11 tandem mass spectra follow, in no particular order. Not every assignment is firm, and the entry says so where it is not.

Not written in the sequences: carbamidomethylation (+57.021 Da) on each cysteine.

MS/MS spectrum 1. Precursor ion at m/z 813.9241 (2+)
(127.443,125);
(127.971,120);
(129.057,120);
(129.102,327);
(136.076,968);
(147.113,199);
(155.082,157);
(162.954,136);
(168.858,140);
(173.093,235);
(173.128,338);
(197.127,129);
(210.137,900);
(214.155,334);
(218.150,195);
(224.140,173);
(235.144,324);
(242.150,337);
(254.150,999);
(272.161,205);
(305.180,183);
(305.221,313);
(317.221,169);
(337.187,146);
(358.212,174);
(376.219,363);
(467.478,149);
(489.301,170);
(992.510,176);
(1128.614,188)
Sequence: ATVYSLDM(ox)GALLAGTK - 90%
Fragment assignments: b3-H2O (254.15), imm(Y) (136.08), y4 (376.22), int(GAL) (242.15), y1-H2O (129.10), b2 (173.09), b3 (272.16), y1 (147.11), y3 (305.18), y10 (992.51), y4-H2O (358.21), y5 (489.30), b2-H2O (155.08)

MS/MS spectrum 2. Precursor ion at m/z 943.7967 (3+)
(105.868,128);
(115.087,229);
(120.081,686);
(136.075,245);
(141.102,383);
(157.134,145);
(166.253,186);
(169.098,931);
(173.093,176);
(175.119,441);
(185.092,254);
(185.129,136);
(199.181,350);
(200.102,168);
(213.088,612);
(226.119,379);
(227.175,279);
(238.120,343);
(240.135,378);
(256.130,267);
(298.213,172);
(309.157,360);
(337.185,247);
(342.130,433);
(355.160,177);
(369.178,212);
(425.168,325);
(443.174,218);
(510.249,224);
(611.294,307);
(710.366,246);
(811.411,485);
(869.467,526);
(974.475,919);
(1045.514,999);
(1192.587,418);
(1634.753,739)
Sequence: ILAETAAQAPASAPDETFAYTVTGFMR - 90%
Fragment assignments: y9 (1045.51), int(AP) (169.10), y8 (974.48), y14 (1634.75), imm(F) (120.08), int(PD) (213.09), b9 (869.47), y7 (811.41), y1 (175.12), int(PDE) (342.13), y10 (1192.59), int(AP-CO) (141.10), int(APA) (240.14), a2 (199.18), int(PAS-H2O) (238.12), y5 (611.29), b2 (227.18), int(PAS) (256.13), int(PD-CO) (185.09), y6 (710.37), imm(Y) (136.08), y4 (510.25), int(PDET) (443.17), int(TA) (173.09), b3 (298.21), int(AQ) (200.10), int(LA-CO) (157.13), int(LA) (185.13)

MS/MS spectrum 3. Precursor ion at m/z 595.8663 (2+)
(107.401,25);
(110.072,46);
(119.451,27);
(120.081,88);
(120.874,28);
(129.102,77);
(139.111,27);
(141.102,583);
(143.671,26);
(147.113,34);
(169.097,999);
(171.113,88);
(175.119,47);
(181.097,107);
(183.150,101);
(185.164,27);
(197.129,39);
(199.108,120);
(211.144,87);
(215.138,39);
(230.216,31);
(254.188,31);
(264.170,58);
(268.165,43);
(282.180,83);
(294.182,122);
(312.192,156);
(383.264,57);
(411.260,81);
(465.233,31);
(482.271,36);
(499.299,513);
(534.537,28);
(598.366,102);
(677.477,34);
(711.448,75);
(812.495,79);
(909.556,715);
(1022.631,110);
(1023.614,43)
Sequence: APLPTLVPVAGR - 99%
Fragment assignments: b2 (169.10), y9 (909.56), a2 (141.10), y5 (499.30), int(LPT) (312.19), int(LPT-H2O) (294.18), int(PT) (199.11), y10 (1022.63), int(PT-H2O) (181.10), y6 (598.37), int(PL-CO) (183.15), int(VA) (171.11), int(PL) (211.14), b3 (282.18), int(PTLV) (411.26), y8 (812.50), y7 (711.45), b3-H2O (264.17), y1 (175.12), int(PVA) (268.17), int(TL) (215.14), int(VP) (197.13), y5-NH3 (482.27), a3 (254.19)

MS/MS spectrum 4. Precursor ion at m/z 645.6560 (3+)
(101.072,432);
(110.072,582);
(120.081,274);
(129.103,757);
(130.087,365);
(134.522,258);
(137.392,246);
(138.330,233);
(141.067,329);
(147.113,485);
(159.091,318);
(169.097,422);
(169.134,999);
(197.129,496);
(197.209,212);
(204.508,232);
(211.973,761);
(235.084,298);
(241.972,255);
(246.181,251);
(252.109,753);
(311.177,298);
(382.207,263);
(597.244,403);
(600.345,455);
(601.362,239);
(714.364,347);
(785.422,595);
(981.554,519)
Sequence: NHPTM(ox)QGTAPVNAPAWVK - 90%
Fragment assignments: int(PV-CO) (169.13), y1-H2O (129.10), b2 (252.11), y7 (785.42), imm(H) (110.07), y9 (981.55), int(PV) (197.13), y1 (147.11), y5 (600.35), imm(Q) (101.07), int(AP) (169.10), b5 (597.24), y1-NH3 (130.09), imm(W) (159.09), b2-NH3 (235.08), int(APVN) (382.21), y2 (246.18)

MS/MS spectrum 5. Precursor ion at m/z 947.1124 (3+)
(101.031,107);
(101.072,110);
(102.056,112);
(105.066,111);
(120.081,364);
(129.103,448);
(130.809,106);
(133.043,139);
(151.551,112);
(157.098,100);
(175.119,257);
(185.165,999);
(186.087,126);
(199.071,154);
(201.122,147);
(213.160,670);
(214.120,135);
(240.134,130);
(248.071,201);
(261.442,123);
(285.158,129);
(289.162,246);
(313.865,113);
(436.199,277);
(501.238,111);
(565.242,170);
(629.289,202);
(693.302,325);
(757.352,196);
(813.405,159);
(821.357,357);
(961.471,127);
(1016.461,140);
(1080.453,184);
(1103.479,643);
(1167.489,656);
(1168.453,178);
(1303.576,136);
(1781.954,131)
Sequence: VIADEGDIFVAGGVESISCVQQEM(ox)NR - 90%
Fragment assignments: a2 (185.17), b2 (213.16), y9 (1167.49), int(GV-CO) (129.10), imm(F) (120.08), y6 (821.36), y5 (693.30), y3 (436.20), y1 (175.12), y2 (289.16), int(SC) (248.07), y8 (1080.45), y4 (565.24), b8 (813.41), int(SI) (201.12), y8-CH4SO (1016.46), imm(C(cam)) (133.04), int(GGV) (214.12), int(VAGG) (285.16), int(AGG) (186.09), imm(E) (102.06), imm(Q) (101.07), int(GV) (157.10)

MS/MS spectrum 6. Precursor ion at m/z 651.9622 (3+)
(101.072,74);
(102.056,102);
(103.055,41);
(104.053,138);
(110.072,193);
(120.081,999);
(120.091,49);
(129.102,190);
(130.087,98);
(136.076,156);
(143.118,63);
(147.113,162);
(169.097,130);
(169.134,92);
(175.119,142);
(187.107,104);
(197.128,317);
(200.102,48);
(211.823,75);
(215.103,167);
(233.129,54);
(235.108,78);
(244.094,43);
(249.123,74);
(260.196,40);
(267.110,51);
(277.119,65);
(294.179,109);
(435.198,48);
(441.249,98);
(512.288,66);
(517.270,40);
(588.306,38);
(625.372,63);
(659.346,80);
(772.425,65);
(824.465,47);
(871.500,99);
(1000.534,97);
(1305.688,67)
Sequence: MSDKDYM(ox)NEAQLAFFK - 65% / M(ox)SDKDYMNEAQLAFFK - 25%
The fragments leave the site open.
Fragment assignments under the best match: imm(F) (120.08), y1-H2O (129.10), y1 (147.11), imm(Y) (136.08), imm(M) (104.05), y2 (294.18), imm(E) (102.06), y1-NH3 (130.09), y3 (441.25), imm(Q) (101.07), y4 (512.29), y5 (625.37), int(AQ) (200.10), y7 (824.47), int(NE) (244.09)

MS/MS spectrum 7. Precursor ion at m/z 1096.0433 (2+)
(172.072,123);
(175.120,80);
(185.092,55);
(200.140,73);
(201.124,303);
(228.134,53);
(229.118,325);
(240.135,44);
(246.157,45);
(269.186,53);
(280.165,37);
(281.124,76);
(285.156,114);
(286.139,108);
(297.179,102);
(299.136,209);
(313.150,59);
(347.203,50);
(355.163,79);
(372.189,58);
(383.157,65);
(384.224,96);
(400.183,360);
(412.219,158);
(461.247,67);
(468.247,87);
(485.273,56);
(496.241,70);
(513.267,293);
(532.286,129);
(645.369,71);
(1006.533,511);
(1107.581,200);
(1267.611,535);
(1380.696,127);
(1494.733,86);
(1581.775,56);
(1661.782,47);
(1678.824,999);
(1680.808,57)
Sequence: DLGNLPSNICTPTYLANTAR - 99%
Fragment assignments: y15 (1678.82), y11 (1267.61), y9 (1006.53), b4 (400.18), b2 (229.12), a2 (201.12), b5 (513.27), int(PSN) (299.14), y10 (1107.58), int(NLPS) (412.22), y5 (532.29), y12 (1380.70), int(GN) (172.07), int(LGN) (285.16), b3 (286.14), y13 (1494.73), y1 (175.12), int(PSN-H2O) (281.12), int(NL-CO) (200.14), y6 (645.37), b5-NH3 (496.24), y4 (461.25), b4-NH3 (383.16), a4 (372.19), a5 (485.27), y14 (1581.78), int(PS) (185.09), int(NL) (228.13), y3 (347.20), y2 (246.16)

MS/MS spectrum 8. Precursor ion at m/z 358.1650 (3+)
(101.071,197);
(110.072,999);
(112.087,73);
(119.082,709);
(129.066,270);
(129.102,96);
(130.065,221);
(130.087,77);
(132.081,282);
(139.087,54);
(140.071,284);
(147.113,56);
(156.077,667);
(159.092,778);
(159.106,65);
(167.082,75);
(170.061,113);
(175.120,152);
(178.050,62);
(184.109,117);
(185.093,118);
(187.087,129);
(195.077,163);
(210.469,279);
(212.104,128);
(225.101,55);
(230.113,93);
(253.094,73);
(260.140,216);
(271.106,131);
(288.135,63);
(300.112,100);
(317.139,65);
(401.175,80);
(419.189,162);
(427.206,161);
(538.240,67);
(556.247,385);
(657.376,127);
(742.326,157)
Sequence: TQTWERDH - 99%
Fragment assignments: imm(H) (110.07), imm(W) (159.09), y1 (156.08), y4 (556.25), int(TW-CO) (260.14), imm(Q) (101.07), y3 (427.21), y5 (742.33), y2 (271.11), b2-H2O (212.10), b2 (230.11), int(ERD) (401.18), imm(R-NH3) (112.09), y2-H2O (253.09), y4-H2O (538.24), int(TW) (288.14)

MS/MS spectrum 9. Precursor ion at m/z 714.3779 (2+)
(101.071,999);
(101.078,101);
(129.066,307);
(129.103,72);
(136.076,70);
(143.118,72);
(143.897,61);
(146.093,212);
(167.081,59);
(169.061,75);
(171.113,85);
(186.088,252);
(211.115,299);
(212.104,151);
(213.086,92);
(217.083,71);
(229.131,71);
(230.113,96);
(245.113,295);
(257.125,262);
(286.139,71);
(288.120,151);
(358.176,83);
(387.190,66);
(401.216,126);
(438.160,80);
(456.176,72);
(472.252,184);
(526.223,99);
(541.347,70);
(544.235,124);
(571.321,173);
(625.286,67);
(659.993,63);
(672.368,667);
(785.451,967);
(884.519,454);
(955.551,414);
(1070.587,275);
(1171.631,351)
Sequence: AGQTDAVITVARPE - 99%
Fragment assignments: a2 (101.07), y7 (785.45), y6 (672.37), y8 (884.52), y9 (955.55), y11 (1171.63), b2 (129.07), y2 (245.11), y10 (1070.59), b3 (257.13), int(GQ) (186.09), y4 (472.25), y5 (571.32), int(QT-H2O) (212.10), int(TDA) (288.12), y3 (401.22), b6 (544.24), b6-H2O (526.22), int(QT) (230.11), int(AV) (171.11), b4 (358.18), int(AV-CO) (143.12), b5-NH3 (456.18), int(TD) (217.08), a3 (229.13), int(DAV) (286.14), int(TDAV) (387.19)

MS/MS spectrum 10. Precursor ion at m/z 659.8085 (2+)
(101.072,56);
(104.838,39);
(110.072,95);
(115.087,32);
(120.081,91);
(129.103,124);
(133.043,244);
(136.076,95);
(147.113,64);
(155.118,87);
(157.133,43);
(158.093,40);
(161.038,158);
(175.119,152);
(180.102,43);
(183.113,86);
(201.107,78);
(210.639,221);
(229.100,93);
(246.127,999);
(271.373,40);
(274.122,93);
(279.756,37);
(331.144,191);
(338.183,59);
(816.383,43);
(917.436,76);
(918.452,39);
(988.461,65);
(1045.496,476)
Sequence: CIGATTFTEYR - 99%
Fragment assignments: a2 (246.13), y9 (1045.50), a1 (133.04), b3 (331.14), y1 (175.12), imm(Y) (136.08), b2 (274.12), imm(F) (120.08), y7 (917.44), y2 (338.18), y6 (816.38), y1-NH3 (158.09)

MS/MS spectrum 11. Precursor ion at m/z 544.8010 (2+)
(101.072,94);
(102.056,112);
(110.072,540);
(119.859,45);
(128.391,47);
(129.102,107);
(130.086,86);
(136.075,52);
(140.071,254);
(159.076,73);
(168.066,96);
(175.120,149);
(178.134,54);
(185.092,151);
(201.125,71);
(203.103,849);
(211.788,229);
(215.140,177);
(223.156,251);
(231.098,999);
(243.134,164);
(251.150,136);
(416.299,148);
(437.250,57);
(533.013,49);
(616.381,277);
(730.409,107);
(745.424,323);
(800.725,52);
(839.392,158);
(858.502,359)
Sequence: TELEAELRK - 98%
Fragment assignments: b2 (231.10), a2 (203.10), y7 (858.50), y6 (745.42), y5 (616.38), int(EL-CO) (215.14), int(EL) (243.13), y3 (416.30), imm(E) (102.06), y1-H2O (129.10), y1-NH3 (130.09)

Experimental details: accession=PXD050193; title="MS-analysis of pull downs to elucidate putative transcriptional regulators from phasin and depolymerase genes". Material from Cupriavidus necator H16 was analysed. For digestion, trypsin was used. The data come from Q Exactive HF. Fragment peaks have been charge-reduced to 1+ wherever their charge could be determined.